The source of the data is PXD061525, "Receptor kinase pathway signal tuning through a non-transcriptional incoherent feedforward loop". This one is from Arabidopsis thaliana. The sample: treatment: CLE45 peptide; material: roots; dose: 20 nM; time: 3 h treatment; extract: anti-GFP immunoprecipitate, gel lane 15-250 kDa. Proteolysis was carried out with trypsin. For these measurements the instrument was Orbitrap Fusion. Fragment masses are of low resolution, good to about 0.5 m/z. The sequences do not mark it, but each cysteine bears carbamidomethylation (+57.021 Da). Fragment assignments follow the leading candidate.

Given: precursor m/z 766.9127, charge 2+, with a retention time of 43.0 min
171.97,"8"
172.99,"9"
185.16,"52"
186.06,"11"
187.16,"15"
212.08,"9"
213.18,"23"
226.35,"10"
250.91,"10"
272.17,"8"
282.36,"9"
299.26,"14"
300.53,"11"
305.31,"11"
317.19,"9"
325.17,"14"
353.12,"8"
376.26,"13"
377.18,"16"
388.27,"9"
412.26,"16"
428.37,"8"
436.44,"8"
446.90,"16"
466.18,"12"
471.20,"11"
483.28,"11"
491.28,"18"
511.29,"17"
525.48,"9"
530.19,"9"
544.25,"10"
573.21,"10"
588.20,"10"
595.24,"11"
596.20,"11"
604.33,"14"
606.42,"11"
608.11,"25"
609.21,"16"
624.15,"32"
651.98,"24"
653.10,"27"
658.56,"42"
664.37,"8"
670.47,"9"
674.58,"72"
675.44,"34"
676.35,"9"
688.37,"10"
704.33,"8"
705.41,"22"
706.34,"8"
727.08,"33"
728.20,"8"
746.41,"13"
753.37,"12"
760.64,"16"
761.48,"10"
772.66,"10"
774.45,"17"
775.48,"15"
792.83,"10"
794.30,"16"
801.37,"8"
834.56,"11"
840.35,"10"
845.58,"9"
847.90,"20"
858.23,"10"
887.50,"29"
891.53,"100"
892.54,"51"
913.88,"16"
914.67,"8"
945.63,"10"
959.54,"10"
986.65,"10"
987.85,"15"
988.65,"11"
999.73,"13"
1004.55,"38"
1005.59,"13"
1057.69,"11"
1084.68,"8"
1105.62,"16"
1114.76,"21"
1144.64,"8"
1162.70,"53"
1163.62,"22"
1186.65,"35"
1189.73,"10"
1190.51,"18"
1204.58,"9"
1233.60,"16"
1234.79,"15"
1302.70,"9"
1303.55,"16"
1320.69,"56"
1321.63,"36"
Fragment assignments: 305.31 y3 | 376.26 y4 | 491.28 y5 | 604.33 y6 | 705.41 y7 | 834.56 y8 | 891.53 y9 | 1004.55 y10 | 1105.62 y11 | 1162.70 y12 | 1233.60 y13 | 1320.69 y14 | 213.18 b2 | 428.37 b5 | 187.16 y2-NH3 | 688.37 y7-NH3 | 1144.64 y12-H2O | 1302.70 y14-H2O | 511.29 b6-H2O | 185.16 a2 | 272.17 a3 | 706.34 y7+i | 892.54 y9+i | 1005.59 y10+i | 1163.62 y12+i | 1234.79 y13+i | 1321.63 y14+i
Ranking:
1) LVSAGTLGETLDATGK (confidence 99%)
Modifications: none | Chemical formula: C65H113N17O25 | Calculated monoisotopic mass: 1531.8094 Da | Intensity explained: 38% | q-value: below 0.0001 | Order not fixed by the main ion series: L1-V2, T14-K16